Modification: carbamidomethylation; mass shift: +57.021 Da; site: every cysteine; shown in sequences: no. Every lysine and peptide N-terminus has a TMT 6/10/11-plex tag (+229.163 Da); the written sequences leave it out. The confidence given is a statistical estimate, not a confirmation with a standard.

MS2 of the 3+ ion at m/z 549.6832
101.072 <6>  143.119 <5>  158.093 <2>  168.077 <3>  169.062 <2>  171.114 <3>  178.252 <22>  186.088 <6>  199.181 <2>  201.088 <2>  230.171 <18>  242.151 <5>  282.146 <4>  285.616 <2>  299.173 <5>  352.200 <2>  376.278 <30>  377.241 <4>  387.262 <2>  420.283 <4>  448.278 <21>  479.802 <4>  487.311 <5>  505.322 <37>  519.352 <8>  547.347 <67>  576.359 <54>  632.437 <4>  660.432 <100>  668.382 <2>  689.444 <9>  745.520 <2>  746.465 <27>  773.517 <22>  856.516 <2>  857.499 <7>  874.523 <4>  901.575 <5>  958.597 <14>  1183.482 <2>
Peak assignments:
mz,ion
660.432,b4
547.347,b3
576.359,y3
505.322,y2
376.278,y1
746.465,y5
773.517,b5
448.278,b2
230.171,whole tag
958.597,b7
689.444,y4
519.352,a3
857.499,y6-NH3
101.072,immonium Q
186.088,QG internal
143.119,AV-CO internal
487.311,y2-H2O
242.151,IQ internal
901.575,b6
299.173,IQG internal
632.437,a4
874.523,y6
420.283,a2
377.241,b1
171.114,AV internal
201.088,AE internal
158.093,QG-CO internal
745.520,a5
856.516,y6-H2O
Call: FAVLIQGLAEK (near certain, 99%)
Modified residues: only the fixed ones
Elemental formula: C72[13C]8H133N15[15N]2O19
Error: +6.4 ppm
Cleavages seen: 10 of 10
Source protein: Glycine--tRNA ligase beta subunit (glyS, B8FUJ0)
Residues: 53-63
Protein's organism: Desulfitobacterium hafniense
Measured neutral mass: 1646.028 Da
Order taken from the database: none

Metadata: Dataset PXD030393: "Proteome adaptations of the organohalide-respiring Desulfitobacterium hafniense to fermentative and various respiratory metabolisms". The sample comes from Desulfitobacterium hafniense DCB-2. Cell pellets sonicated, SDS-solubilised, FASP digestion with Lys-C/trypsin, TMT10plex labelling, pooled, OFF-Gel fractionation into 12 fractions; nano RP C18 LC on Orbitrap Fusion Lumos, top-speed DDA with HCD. Experimental condition: strain: DCB-2; material: cells; extract: OFF-Gel peptide fraction; fraction: 05. Cleaved with trypsin. Instrument used: Orbitrap Fusion Lumos. Fragmentation used: HCD.